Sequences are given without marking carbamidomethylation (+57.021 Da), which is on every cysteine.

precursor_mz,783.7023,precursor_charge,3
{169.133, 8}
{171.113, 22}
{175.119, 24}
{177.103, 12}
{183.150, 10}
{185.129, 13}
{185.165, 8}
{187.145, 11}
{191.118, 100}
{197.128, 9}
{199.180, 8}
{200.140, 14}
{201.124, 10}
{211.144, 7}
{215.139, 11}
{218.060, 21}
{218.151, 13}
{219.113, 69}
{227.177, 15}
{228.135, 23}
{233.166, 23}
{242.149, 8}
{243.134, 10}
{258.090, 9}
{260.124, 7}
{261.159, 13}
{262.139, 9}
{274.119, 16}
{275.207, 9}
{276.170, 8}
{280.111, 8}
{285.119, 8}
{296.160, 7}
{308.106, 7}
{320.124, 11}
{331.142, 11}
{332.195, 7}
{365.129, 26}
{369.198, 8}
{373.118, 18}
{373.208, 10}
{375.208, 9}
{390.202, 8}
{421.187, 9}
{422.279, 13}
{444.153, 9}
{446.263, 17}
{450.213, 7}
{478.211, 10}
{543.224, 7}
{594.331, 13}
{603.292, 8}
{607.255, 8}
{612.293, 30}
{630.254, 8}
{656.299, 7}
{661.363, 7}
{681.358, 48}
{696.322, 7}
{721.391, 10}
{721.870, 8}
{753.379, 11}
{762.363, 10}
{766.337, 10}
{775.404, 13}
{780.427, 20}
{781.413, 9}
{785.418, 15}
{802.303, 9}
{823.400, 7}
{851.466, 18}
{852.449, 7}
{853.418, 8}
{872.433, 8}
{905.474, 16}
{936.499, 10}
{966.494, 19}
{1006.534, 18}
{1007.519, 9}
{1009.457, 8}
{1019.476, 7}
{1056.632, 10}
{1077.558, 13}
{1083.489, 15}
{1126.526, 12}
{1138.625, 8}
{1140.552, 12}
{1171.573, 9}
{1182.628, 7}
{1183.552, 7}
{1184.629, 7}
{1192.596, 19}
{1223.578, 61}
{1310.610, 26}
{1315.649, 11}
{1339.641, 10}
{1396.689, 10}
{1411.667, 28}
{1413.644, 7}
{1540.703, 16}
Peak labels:
  275.207 y2 +KK
  422.279 y3 +F
  594.331 y5 +GD
  681.358 y6 +S
  780.427 y7 +V
  851.466 y8 +A
  966.494 y9 +D
  612.293 y11^2 +PC
  1310.610 y12 +S
  1411.667 y13 +T
  1540.703 y14 +E
  1009.457 y18^2
  219.113 b2 +AF
  332.195 b3 +I
  696.322 b6 +GCF
  1126.526 b10
  1223.578 b11 +P
  603.292 y11-H2O^2
  191.118 a2
  320.124 int. GDF
  331.142 int. IGC
  365.129 int. GCF
  373.118 int. PCD
  390.202 int. FLE
  444.153 int. PCDA
  478.211 int. FIGC
  543.224 int. PCDAV
  630.254 int. PCDAVS
Peptide: AFIGCFLETSPCDAVSGDFKK
Probability: 99%
Modified residues: only the fixed ones
Molecular formula: C104H157N25O33S2
Monoisotopic mass: 2348.0817 Da
Mass error: +1.4 ppm
Cleavages seen: 15 of 20
From protein: Chemosensory protein 7 (CSP11, Q3LB95)
Species: Bombyx mori
Measured neutral mass: 2348.085 Da
Residues whose order the peaks leave open: A1-F2, G4-F6, G17-D18

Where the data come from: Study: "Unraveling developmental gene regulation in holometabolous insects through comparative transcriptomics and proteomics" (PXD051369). organism=Bombyx mori. Sample conditions: material: whole animal; time: pupa, day 3 post-pupation; stage: pupa. enzyme=trypsin. Mass spectrometer Orbitrap Exploris 480, fragmentation HCD.